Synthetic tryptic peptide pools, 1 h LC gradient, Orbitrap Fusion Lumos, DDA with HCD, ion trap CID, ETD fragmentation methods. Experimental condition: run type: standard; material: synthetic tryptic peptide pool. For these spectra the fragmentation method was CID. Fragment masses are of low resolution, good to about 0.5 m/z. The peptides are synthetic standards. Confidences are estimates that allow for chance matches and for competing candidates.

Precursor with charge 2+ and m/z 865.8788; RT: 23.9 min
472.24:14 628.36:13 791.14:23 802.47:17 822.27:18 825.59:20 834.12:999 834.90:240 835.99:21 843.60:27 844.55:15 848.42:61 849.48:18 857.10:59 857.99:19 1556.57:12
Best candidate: (-17.03)-QC(+57.02)LSPEEM(+15.99)ERAPER (confidence 60%)
Observed mass: 1729.743 Da
Peaks accounted for:
472.24 14 unknown
628.36 13 y5
791.14 23 unknown
802.47 17 unknown
822.27 18 unknown
825.59 20 unknown
834.12 999 unknown
834.90 240 unknown
835.99 21 unknown
843.60 27 unknown
844.55 15 unknown
848.42 61 unknown
849.48 18 unknown
857.10 59 precursor-H2O++
857.99 19 unknown
1556.57 12 b13